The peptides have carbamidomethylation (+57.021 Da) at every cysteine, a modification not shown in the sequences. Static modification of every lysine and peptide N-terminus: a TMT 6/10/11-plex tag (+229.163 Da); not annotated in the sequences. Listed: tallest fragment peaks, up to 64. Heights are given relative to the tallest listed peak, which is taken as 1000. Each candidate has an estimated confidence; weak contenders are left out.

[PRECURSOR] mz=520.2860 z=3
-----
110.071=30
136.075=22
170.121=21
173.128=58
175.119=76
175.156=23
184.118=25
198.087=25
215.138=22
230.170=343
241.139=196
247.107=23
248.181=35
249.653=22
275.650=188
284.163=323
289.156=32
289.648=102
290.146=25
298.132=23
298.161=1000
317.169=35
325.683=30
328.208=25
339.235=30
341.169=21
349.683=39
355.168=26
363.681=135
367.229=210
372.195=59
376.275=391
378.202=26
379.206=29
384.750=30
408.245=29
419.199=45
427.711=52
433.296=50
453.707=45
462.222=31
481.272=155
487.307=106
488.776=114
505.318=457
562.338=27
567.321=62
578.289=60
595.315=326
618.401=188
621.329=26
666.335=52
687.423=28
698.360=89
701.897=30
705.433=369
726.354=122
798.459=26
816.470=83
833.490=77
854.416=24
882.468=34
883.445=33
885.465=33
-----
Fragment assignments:
298.161	b3²⁺
505.318	y2
376.275	y1
705.433	y4
230.170	intact tag
595.315	b3
367.229	b1
241.139	b2²⁺
618.401	y3
481.272	b2
363.681	b4²⁺
726.354	b4
487.307	y2-H2O
289.648	b3-NH3²⁺
698.360	a4
816.470	y5-NH3
833.490	y5
567.321	a3
578.289	b3-NH3
427.711	b5²⁺
419.199	b5-NH3²⁺
289.156	b3-H2O²⁺
462.222	b6-H2O²⁺
339.235	a1
110.071	immonium H
408.245	y5-H2O²⁺
687.423	y4-H2O
355.168	b4-NH3²⁺
184.118	b1²⁺
854.416	b5
Assignment: HNNMQSLEK (firm, 99%)
Formula: C60[13C]8H113N17[15N]2O20S | Calculated monoisotopic mass: 1557.8339 Da | Mass error: +1.5 ppm | Intensity explained: 75% | Cleavages seen: 8 of 8

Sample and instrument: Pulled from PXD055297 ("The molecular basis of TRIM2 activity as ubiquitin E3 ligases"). The study covers Homo sapiens and Mus musculus. Experimental condition: method: TMT isobaric labelling, high pH reversed-phase fractionation, nanoLC-MS/MS DDA; fraction: fraction 10. Cleavage enzyme: trypsin. Fragmentation technique: HCD.